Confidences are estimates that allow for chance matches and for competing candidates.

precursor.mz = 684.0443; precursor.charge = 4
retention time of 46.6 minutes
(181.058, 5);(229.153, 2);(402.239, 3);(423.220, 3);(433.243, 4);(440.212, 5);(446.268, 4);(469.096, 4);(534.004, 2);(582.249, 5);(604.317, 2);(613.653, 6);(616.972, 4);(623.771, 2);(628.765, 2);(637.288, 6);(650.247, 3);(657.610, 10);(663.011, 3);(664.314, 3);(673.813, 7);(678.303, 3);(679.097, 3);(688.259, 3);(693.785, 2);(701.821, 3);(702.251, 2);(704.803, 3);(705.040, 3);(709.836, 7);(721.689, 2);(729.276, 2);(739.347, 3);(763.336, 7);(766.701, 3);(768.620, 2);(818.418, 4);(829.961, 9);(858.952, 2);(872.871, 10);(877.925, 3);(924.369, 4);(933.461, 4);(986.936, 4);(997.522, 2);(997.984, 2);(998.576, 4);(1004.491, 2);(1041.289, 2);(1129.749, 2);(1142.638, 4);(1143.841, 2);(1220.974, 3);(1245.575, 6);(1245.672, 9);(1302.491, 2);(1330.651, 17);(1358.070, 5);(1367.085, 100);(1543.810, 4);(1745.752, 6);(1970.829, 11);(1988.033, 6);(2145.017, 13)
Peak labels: 739.347 y6; 872.871 y15^2; 582.249 y15^3; 1970.829 y17; 657.610 y17^3; 650.247 b6; 763.336 b7; 1367.085 parent^2
Call: NEHGDPIPEPSDHSGYFDHTPNDR (tentative, 60%)

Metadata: The sample under study is from Cuniculiplasma divulgatum. Cells bead-beaten in ammonium bicarbonate with protease inhibitors; RapiGest denaturation, DTT/iodoacetamide, overnight trypsin digestion; glycophosphorylase B standard spiked; nanoACQUITY UPLC with SYNAPT G2-Si label-free quantification. The sample: strain: S5 (JCM 30642T); material: cells; medium: modified DSMZ medium 88. Protein digestion was performed with trypsin.